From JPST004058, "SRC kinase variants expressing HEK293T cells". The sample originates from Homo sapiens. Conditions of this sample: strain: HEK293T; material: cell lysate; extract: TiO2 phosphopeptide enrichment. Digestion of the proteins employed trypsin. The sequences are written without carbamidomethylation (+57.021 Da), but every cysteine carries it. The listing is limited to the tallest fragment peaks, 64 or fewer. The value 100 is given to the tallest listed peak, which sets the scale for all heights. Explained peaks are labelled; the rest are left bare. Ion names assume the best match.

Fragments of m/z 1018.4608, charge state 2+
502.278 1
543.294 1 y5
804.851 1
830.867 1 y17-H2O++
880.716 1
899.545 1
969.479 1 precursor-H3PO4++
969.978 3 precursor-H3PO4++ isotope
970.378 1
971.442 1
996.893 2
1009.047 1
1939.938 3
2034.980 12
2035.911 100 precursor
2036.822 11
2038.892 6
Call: LEDEEARGS[Phospho]GGAGALPEAAR
P(correct): 60%
Alternatives: none found
Precursor neutral mass: 2034.907 Da